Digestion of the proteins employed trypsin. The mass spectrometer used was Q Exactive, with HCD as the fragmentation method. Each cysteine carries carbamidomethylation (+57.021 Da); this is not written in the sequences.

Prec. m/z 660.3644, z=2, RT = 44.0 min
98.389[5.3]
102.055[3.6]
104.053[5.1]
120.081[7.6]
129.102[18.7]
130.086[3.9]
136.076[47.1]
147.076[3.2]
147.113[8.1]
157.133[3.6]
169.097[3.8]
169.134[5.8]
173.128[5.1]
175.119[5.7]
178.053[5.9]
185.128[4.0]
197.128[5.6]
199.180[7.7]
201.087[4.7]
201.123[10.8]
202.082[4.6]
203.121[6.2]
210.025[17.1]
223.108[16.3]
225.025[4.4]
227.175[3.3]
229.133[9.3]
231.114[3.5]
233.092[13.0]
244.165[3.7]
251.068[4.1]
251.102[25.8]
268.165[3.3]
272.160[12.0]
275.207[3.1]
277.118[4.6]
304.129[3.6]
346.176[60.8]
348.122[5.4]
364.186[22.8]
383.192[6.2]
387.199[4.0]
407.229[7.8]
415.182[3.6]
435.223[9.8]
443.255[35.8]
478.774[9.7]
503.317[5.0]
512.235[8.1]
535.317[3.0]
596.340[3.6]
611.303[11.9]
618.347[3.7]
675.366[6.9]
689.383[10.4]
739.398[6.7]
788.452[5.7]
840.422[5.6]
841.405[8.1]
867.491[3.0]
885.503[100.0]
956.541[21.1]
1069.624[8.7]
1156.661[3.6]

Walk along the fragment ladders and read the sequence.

With a charge of 2+, the precursor at m/z 660.3644 amounts to 1318.714 Da as a neutral molecule.

Series: y; read from: C-terminus; start: water plus a proton (19.018):
y1 147.113: +128.095 = K
y2 275.207: +128.094 = K
y4 503.317: +228.110 = a gap consistent with D + L/I, or E + V, or M + P
y5 618.347: +115.030 = D
y6 689.383: +71.036 = A
y7 788.452: +99.069 = V
y8 885.503: +97.051 = P
y9 956.541: +71.038 = A
y10 1069.624: +113.083 = L/I
y11 1156.661: +87.037 = S
Interval from the last y ion to the full peptide (MH+): 163.06 = Y

b fragments, read from the N-terminus, starting with one proton (1.007):
b2 251.102: +250.095 = a gap consistent with S + Y
b3 364.186: +113.084 = L/I
b4 435.223: +71.037 = A

Combined: YSLAPVAD<gap 228.110>KK. These steps give only the mass of each gap. L stands for leucine or isoleucine, which have the same mass.

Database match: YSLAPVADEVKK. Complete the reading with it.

228.110 = EV (calculated 228.111)
The peptide's calculated mass is 1318.713 Da.

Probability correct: 0.99
Labelled peaks:
147.113 → y1
275.207 → y2
503.317 → y4
618.347 → y5
689.383 → y6
788.452 → y7
885.503 → y8
443.255 → y8++
956.541 → y9
478.774 → y9++
1069.624 → y10
535.317 → y10++
1156.661 → y11
251.102 → b2
364.186 → b3
435.223 → b4
129.102 → y1-H2O
130.086 → y1-NH3
867.491 → y8-H2O
233.092 → b2-H2O
346.176 → b3-H2O
223.108 → a2
407.229 → a4
157.133 → internal LA-CO
169.097 → internal AP
169.134 → internal PV-CO
173.128 → internal SL-CO
185.128 → internal LA
197.128 → internal PV
201.123 → internal SL
268.165 → internal APV
272.160 → internal SLA
383.192 → internal PVAD
415.182 → internal VADE
512.235 → internal PVADE
611.303 → internal PVADEV
102.055 → Imm-E
136.076 → Imm-Y